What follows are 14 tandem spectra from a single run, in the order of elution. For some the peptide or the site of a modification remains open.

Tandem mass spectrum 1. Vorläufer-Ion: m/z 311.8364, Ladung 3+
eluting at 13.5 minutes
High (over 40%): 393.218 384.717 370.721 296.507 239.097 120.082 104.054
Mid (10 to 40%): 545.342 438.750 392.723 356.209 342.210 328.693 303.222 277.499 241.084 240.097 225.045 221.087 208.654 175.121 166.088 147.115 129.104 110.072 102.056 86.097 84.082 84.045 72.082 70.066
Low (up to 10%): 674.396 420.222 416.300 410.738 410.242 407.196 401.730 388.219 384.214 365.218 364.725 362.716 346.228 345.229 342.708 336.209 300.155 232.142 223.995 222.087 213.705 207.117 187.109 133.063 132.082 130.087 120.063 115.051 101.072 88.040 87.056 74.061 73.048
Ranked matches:
1. MQEERLK (very likely, 95%)
Fragment annotation: imm M (104.054), y6-NH3++ (393.218), y6-H2O++ (392.723), imm L/I (86.097), imm E-H2O (84.045), y1-H2O (129.104), imm K-NH3 (84.082), y5-H2O++ (328.693), y1 (147.115), y3++ (208.654), imm E (102.056), y4 (545.342), y3 (416.300), y1-NH3 (130.087), y1++ (74.061), imm Q (101.072), y5 (674.396), y6++ (401.730)

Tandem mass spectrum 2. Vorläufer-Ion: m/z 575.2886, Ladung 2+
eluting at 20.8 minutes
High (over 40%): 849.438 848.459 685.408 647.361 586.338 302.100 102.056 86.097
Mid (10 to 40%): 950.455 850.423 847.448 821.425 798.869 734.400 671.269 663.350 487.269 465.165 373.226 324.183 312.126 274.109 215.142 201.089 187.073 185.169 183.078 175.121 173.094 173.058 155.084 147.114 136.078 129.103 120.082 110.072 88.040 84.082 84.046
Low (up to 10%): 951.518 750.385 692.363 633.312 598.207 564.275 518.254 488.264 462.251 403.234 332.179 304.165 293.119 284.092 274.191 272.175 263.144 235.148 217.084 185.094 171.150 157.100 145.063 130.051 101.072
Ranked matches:
1. DGEYVVNPTR (near certain, 99%)
Fragment annotation: y5 (586.338), y6 (685.408), b3 (302.100), imm E (102.056), y1 (175.121), y4 (487.269), imm Y (136.078), b2 (173.058), y3 (373.226), imm E-H2O (84.046), b4 (465.165), a1 (88.040), a3 (274.109), b3-H2O (284.092), a2 (145.063)

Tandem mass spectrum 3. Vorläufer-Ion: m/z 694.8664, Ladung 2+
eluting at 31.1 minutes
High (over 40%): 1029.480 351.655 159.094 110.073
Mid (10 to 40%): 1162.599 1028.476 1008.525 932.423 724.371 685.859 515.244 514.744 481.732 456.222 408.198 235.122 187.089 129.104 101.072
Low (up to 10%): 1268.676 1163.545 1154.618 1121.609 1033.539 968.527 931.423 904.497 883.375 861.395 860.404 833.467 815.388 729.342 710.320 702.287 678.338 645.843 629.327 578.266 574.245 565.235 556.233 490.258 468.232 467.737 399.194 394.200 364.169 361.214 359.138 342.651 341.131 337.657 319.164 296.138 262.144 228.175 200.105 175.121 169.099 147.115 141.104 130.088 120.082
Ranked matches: not identified

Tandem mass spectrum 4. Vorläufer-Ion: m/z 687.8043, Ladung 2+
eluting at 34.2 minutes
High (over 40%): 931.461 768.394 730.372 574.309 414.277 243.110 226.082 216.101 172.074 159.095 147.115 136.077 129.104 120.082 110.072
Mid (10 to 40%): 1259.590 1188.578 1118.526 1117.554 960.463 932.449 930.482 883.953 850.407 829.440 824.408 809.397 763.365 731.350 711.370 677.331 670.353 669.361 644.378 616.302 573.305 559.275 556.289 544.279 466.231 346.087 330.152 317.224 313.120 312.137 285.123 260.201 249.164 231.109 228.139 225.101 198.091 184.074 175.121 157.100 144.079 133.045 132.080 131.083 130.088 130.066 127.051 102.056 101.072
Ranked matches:
1. EFNC(cam)FQEC(cam)LK (toss-up, 60%)
Fragment annotation: imm F (120.082), y1-H2O (129.104), y1 (147.115), y1-NH3 (130.088), imm Q (101.072), y6 (824.408), y5 (677.331), y2 (260.201), a1 (102.056)

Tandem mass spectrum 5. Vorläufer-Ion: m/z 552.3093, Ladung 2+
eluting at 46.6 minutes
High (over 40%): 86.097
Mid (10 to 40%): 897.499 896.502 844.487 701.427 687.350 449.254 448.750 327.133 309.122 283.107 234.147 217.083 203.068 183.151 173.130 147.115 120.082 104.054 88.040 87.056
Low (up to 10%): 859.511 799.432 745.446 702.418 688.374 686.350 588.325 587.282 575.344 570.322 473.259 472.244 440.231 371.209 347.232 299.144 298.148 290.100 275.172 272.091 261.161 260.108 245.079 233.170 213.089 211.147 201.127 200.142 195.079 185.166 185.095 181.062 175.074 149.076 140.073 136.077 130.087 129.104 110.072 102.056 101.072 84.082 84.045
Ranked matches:
1. SDSILEAIQK (very likely, 85%)
Fragment annotation: imm L/I (86.097), y1 (147.115), y6 (701.427), imm D (88.040), b2 (203.068), y1-H2O (129.104), imm E-H2O (84.045), b3-H2O (272.091), imm K-NH3 (84.082), b3 (290.100), a2 (175.074), imm E (102.056), imm Q (101.072), y1-NH3 (130.087), y5-H2O (570.322), y2 (275.172)

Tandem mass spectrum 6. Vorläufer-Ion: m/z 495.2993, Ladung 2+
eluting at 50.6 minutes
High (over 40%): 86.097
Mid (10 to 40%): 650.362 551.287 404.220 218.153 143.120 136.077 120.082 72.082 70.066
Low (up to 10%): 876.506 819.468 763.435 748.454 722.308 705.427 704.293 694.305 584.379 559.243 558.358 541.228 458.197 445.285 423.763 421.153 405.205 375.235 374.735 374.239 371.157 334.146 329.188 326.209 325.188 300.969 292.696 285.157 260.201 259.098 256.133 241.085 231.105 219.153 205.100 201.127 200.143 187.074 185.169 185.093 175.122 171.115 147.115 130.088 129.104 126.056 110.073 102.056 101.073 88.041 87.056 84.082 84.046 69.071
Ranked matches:
1. IGNFIANLK (near certain, 98%)
Fragment annotation: imm L/I (86.097), imm F (120.082), a2 (143.120), y1-H2O (129.104), y1 (147.115), y8 (876.506), b2 (171.115), y4 (445.285), y5 (558.358), imm K-NH3 (84.082), y3 (374.239), imm N (87.056), y1-NH3 (130.088), y6 (705.427), y7 (819.468), b3 (285.157), y2 (260.201)

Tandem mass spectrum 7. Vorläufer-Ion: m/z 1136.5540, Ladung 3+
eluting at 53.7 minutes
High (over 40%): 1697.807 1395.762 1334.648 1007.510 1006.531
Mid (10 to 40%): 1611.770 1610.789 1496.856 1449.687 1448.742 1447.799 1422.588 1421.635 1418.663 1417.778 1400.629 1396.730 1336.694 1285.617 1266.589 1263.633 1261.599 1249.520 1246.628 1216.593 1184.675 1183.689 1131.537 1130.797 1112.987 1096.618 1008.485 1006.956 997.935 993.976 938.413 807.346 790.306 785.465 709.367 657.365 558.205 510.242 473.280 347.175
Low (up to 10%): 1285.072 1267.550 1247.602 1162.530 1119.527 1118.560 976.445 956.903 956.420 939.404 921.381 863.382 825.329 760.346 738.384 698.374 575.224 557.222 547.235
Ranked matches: no reliable match

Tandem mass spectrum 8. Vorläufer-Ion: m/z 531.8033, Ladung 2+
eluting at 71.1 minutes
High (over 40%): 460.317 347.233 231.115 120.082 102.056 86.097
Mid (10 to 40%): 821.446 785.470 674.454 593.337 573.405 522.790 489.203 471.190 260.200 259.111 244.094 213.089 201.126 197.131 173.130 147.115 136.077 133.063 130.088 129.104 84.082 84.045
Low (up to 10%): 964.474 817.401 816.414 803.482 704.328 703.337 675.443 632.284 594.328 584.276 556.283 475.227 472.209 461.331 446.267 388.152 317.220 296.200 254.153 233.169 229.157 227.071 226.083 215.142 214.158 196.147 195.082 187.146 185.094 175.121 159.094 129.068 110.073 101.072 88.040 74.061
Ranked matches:
1. QIDIFEGIK (very likely, 90%)
Fragment annotation: imm L/I (86.097), imm F (120.082), imm E (102.056), y1 (147.115), y1-H2O (129.104), y5 (593.337), imm E-H2O (84.045), y2 (260.200), y1-NH3 (130.088), precursor-H2O++ (522.790), y7 (821.446), imm K-NH3 (84.082), a2 (214.158), y3 (317.220), imm D (88.040), a1 (101.072), y4 (446.267)

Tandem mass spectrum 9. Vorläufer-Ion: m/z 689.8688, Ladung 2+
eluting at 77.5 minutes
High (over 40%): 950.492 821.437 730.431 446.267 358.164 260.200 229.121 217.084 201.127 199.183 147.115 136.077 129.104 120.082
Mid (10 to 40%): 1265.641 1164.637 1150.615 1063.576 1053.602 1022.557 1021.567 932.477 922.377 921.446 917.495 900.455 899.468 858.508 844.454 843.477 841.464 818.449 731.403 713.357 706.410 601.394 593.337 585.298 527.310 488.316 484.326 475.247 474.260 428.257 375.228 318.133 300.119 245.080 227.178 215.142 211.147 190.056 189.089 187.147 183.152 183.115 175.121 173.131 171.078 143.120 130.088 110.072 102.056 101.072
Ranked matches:
1. LDEYQELLDIK (near certain, 99%)
Fragment annotation: b2 (229.121), y1 (147.115), a2 (201.127), y1-H2O (129.104), b3 (358.164), imm Y (136.077), y2 (260.200), y8 (1021.567), y7 (858.508), y3 (375.228), imm E (102.056), y1-NH3 (130.088), y10 (1265.641), y4 (488.316), y9 (1150.615), y5 (601.394), imm Q (101.072)

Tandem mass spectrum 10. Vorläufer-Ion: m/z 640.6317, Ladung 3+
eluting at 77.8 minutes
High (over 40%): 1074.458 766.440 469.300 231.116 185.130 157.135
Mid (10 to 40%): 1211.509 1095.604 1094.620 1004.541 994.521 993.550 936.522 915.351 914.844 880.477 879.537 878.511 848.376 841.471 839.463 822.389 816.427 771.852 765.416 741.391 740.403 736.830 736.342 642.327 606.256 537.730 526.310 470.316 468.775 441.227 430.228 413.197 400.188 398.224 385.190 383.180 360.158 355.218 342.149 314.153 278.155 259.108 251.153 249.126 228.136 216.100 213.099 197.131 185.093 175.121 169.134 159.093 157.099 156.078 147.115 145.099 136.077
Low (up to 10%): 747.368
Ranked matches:
1. EFTAFLHPEEYDYMK (near certain, 99%)
Fragment annotation: y8 (1074.458), a2 (249.126), y1 (147.115), int. FLH (398.224), imm Y (136.077), y9++ (606.256), y11++ (736.342), y5++ (360.158), y2 (278.155), y12++ (771.852), y3 (441.227), y8++ (537.730), y9 (1211.509), b2-H2O (259.108), y13++ (822.389)

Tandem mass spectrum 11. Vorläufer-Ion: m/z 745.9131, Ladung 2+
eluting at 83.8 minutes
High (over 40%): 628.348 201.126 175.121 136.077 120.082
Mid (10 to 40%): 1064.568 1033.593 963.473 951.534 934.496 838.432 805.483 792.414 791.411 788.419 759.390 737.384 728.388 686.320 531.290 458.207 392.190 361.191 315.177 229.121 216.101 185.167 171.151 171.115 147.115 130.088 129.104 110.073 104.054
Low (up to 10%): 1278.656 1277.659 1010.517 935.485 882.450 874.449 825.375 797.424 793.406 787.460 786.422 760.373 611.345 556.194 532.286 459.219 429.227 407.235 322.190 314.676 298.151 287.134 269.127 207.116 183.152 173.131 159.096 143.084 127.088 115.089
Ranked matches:
1. GREDLDVLGLTFR (long shot, 25%)
Fragment annotation: y1 (175.121), imm F (120.082), y7 (805.483), b6 (686.320), b4 (458.207), y9 (1033.593), precursor-NH3++ (737.384), a3 (315.177), y2 (322.190), y11 isotope (1278.656), y11 (1277.659)

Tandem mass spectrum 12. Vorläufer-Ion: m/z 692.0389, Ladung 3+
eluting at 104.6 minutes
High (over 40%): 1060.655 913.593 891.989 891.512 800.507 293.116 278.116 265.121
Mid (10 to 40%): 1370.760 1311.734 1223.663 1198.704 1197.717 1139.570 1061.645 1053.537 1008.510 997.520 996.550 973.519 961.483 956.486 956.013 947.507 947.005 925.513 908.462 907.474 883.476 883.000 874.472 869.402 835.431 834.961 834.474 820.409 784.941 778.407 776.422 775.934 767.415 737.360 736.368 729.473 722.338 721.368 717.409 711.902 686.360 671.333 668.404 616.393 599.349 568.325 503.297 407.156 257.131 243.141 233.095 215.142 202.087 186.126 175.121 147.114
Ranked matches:
1. YNLQNAFNLAEQHLGLTK (near certain, 99%)
Fragment annotation: b2 (278.116), y9 (996.550), y17++ (956.013), y17-NH3++ (947.507), y8 (925.513), precursor-NH3+++ (686.360), y11 (1223.663), y14++ (778.407), y1 (147.114), b14-NH3++ (820.409), y6 (668.404), y17-H2O++ (947.005), y12 (1370.760)

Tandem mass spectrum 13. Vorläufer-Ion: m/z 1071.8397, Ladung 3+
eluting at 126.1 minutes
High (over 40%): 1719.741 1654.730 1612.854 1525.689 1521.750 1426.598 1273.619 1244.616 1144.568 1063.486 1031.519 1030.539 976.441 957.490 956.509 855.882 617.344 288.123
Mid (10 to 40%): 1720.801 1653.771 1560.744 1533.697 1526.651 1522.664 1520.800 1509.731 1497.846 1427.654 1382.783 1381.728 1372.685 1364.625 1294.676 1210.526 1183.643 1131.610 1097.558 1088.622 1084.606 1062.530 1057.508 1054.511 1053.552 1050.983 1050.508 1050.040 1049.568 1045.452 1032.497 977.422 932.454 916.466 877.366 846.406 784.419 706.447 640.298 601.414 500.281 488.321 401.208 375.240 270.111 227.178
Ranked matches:
1. HGFESGDFVSFSEVQGMVELN(deam)GNQPMEIK (very likely, 90%)
Fragment annotation: b9 (976.441), y5 (617.344), b16++ (855.882), y11 (1273.619), b13 (1426.598), b14 (1525.689), y10 (1144.568), y12 (1372.685), y14 (1560.744), b8 (877.366), b11 (1210.526), y8 (916.466), y26-H2O++ (1427.654), b10-H2O (1045.452)

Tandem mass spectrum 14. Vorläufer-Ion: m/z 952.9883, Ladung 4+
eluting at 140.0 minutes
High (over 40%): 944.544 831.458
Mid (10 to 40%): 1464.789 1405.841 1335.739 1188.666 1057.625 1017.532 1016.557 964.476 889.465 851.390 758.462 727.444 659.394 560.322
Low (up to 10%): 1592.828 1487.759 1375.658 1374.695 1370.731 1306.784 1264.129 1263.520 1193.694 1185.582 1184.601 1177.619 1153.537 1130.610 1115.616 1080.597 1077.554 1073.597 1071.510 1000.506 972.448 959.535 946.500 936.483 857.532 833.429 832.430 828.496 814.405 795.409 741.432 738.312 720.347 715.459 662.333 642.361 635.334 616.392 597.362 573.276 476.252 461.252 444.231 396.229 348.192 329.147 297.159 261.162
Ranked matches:
1. LFVGGLNFNTDEQALEDHFSSFGPISEVVVVK(carb)DR (long shot, 35%)
Fragment annotation: y15++ (831.458), y6 (758.462), y5 (659.394), y4 (560.322), y10+++ (396.229), b2 (261.162), y3 (461.252), y9 (1073.597), y6-NH3 (741.432), y7 (857.532), int. EQA (329.147), y5-NH3 (642.361), y3-NH3 (444.231)

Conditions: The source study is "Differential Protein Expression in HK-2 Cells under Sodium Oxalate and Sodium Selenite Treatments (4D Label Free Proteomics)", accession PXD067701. The sample was obtained from Homo sapiens. Digested with trypsin. Instrument: Q Exactive (fragmentation by HCD).